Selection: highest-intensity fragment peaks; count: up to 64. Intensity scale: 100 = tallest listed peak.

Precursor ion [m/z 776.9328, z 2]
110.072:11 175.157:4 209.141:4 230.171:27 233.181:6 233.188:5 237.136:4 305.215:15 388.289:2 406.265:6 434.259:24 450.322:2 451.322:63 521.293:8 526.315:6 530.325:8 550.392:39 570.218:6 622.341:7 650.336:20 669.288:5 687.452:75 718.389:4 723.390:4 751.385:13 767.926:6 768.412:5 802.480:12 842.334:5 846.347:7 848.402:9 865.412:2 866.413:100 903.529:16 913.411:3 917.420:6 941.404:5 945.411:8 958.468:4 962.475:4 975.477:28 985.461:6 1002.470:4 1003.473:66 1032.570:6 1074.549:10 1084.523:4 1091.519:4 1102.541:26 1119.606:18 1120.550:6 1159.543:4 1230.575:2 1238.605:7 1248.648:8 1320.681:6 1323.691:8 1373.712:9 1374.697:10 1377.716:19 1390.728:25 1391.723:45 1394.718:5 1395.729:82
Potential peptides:
#1 (tmtpro)-ESETDHVK(tmtpro) | 0.99
Mods: a TMTpro tag on the N-terminus and a TMTpro tag on K8
Chemical formula: C54[13C]14H111N13[15N]4O23
Mass error: +7.8 ppm
Explained intensity: 62%
Bonds covered: 7 of 7
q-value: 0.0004
Precursor neutral mass: 1551.851 Da
Order not fixed by the main ion series: none
Labelled peaks: 110.072 = Imm-H, 209.141 = HV-CO internal, 237.136 = HV internal, 305.215 = tag ion, 406.265 = a1, 434.259 = b1, 451.322 = y1, 521.293 = b2, 550.392 = y2, 622.341 = a3, 650.336 = b3, 687.452 = y3, 723.390 = a4, 751.385 = b4, 767.926 = precursor-H2O 2+, 768.412 = precursor-NH3 2+, 802.480 = y4, 848.402 = b5-H2O, 866.413 = b5, 903.529 = y5, 975.477 = a6, 985.461 = b6-H2O, 1003.473 = b6, 1032.570 = y6, 1074.549 = a7, 1084.523 = b7-H2O, 1102.541 = b7, 1119.606 = y7

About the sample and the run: Biological source: Mus musculus. Recorded for this sample: run type: fraction series; material: white adipose tissue; fraction: basic pH reverse phase fraction 12. Cleavage enzyme: trypsin. Instrument = Q Exactive HF; fragmentation = HCD.